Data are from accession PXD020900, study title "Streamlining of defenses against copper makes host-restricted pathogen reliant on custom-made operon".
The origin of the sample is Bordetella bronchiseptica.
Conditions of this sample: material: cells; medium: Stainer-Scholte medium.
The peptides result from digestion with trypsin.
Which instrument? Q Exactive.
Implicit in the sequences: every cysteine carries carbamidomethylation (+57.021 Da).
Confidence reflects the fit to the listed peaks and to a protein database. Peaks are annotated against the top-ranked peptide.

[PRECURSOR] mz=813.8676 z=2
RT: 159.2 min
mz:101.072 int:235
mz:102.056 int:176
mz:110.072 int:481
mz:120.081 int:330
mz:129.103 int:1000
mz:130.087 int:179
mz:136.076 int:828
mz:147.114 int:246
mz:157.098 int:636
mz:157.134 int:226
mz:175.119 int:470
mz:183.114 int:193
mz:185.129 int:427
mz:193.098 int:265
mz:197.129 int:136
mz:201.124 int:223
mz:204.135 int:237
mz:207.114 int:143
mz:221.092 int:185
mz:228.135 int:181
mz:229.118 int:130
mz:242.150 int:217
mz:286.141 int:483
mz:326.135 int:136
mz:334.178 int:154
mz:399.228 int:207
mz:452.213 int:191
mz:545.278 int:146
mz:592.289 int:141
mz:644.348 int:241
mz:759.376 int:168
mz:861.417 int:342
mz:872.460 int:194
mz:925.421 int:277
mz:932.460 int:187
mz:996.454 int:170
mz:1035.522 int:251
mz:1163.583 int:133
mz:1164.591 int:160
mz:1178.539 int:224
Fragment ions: y1 +R (175.119); y5 (592.289); y8 +GFE (925.421); y9 +A (996.454); b2 +GV (157.098); b3 +E (286.141); y8-CH4SO (861.417); y9-CH4SO (932.460); a2 (129.103); immonium Q (101.072); immonium E (102.056); immonium F (120.081)
ID: GVEVDMAGFEAAM(+15.99)QR (confidence 90%)
Chemical formula: C67H107N19O24S2 | Monoisotopic mass: 1625.7178 Da | Share of listed intensity explained: 41% | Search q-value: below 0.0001 | Organism: Bordetella bronchiseptica | Precursor neutral mass: 1625.721 Da | Order taken from the database: G1-V2, V4-M6, G8-E10, A11-Q14
Apparently also in the isolation window: GYLQQYLDVQNQR [z=2] - b2 (221.092); b3 (334.178); y4 (545.278); y5 (644.348); y6 (759.376); y7 (872.460); y8 (1035.522); y9 (1163.583)